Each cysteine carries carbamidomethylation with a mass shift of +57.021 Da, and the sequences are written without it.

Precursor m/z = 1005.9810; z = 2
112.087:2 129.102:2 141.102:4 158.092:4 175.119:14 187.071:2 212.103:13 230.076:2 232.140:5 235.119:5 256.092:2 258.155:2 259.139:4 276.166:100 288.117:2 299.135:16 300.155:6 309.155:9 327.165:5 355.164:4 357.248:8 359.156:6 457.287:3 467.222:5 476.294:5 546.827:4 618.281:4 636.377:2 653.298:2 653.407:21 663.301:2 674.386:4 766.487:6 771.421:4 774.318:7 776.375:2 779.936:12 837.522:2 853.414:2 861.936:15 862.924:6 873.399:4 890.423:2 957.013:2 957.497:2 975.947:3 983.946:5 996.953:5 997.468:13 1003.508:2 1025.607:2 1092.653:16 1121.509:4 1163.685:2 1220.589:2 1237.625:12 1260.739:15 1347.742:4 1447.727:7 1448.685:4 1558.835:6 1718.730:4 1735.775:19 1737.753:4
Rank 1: [+42.0106]-MDNTNRPHLNLGTNDTR (fairly high)
Formula: C80H131N29O30S | Mass error: +6.8 ppm | Share of listed intensity explained: 50% | Cleavages seen: 8 of 16 | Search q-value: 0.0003 | From protein: Serine/threonine-protein kinase cot-1 (cot-1, P38679) | Order not shown by the fragments: M1-D2, N3-R6, P7-H8, G12-D15
Fragment annotation:
| m/z | ion |
|---|---|
| 276.166 | y2 |
| 1735.775 | b15 |
| 861.936 | y15++ |
| 175.119 | y1 |
| 997.468 | prec-NH3++ |
| 1237.625 | y11 |
| 774.318 | b6 |
| 996.953 | prec-H2O++ |
| 235.119 | int. PH |
| 158.092 | y1-NH3 |
| 1718.730 | b15-NH3 |
| 1121.509 | b9 |
| 618.281 | b10++ |
| 873.399 | y8-NH3 |
| 259.139 | y2-NH3 |
| 112.087 | imm. R-NH3 |
| 890.423 | y8 |
| 776.375 | y7 |
| 853.414 | y15-NH3++ |
| 1220.589 | y11-NH3 |
| 663.301 | y6 |
| 258.155 | y2-H2O |
| 230.076 | int. DN |
| 1003.508 | y9 |

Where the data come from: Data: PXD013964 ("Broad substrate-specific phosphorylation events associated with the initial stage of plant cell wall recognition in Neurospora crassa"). The sample comes from Neurospora crassa. Conditions of this sample: strain: FGSC 2489; genotype: wild type; medium: Vogel's salts, pre-grown on 2% sucrose; treatment: glucomannodextrins; dose: 2 mM; time: 2 minute. Cleavage enzyme: trypsin. Note that the instrument was Q Exactive.